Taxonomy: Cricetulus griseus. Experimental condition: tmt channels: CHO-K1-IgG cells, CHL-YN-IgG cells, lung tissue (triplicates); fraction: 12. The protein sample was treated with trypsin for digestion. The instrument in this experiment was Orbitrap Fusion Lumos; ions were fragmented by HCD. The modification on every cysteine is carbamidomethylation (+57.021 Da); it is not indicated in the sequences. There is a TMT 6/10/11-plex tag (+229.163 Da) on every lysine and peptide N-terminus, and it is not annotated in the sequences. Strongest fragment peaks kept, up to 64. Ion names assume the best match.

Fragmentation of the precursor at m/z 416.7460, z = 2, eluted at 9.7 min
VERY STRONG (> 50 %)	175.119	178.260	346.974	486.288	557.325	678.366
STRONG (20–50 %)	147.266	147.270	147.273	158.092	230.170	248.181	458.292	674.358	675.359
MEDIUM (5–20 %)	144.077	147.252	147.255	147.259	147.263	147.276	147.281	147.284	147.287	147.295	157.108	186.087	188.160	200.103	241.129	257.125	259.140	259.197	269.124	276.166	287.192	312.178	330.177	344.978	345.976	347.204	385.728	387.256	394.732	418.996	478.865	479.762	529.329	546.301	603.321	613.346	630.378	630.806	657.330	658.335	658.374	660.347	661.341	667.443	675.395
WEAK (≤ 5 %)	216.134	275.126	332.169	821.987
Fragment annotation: 175.12 = y1 +R | 276.17 = y2 +T | 347.20 = y3 +A | 546.30 = y6 +AAG | 287.19 = b1 +G | 486.29 = b4 +AAG | 557.33 = b5 +A | 658.37 = b6 +T | 157.11 = y1-H2O | 158.09 = y1-NH3 | 259.14 = y2-NH3 | 330.18 = y3-NH3 | 259.20 = a1 | 458.29 = a4 | 529.33 = a5 | 630.38 = a6 | 200.10 = internal AAG | 230.17 = whole tag
Proposed sequence: GAAGATR
Probability correct: 0.85
Alternatives: other (prob. 0.15)
Chemical formula: C31[13C]4H62N11[15N]O11
Theoretical neutral mass: 831.4766 Da
Precursor error: +1.1 ppm
Intensity explained: 42%
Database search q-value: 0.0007
Observed mass: 831.477 Da